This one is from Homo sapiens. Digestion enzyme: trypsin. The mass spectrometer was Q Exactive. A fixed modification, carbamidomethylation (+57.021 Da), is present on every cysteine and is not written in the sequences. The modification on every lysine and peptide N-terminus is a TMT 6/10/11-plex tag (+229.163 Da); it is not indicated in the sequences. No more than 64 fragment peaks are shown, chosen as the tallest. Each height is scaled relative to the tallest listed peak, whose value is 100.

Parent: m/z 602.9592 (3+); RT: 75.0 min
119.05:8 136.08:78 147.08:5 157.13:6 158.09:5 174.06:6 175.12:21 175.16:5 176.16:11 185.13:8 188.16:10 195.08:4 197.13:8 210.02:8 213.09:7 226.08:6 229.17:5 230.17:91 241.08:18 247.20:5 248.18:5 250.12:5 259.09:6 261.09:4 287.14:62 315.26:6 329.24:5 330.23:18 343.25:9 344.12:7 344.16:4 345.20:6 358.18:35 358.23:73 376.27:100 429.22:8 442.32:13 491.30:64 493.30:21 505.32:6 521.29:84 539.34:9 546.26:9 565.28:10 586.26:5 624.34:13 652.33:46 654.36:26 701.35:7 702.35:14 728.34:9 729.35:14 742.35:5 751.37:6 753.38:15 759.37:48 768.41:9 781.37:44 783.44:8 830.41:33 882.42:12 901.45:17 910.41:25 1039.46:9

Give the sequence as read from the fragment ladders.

Precursor (3+) at m/z 602.9592: neutral mass 1805.856 Da.

y ladder, read from the C-terminal end, beginning with water plus a proton (19.018):
y1 376.27: +357.25 = K(+229.16)
y2 491.30: +115.03 = D
y3 654.36: +163.06 = Y
y4 768.41: +114.05 = N
Subtract the last y ion from the whole peptide (MH+): 1038.45 = residues not identified by this step

The b ions, taken from the N-terminus, build up from a proton (1.007):
b1 358.23: +357.22 = Q with the terminal +229.16
b2 521.29: +163.06 = Y
b3 652.33: +131.04 = M
b4 781.37: +129.04 = E
b5 910.41: +129.04 = E
b6 1039.46: +129.05 = E

Match = QYMEEENYDK, mass (calc.) = 1805.855 Da.

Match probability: 0.99
Marked peaks: {"y1": 376.27, "y2": 491.30, "y3": 654.36, "y4": 768.41, "b1": 358.23, "b2": 521.29, "b3": 652.33, "b4": 781.37, "b5": 910.41, "b6": 1039.46, "a1": 330.23, "a2": 493.30, "a3": 624.34, "a4": 753.38, "a5": 882.42, "int. EE-H2O": 241.08, "int. EE": 259.09, "int. ME": 261.09, "immonium Y": 136.08, "cleaved tag": 230.17}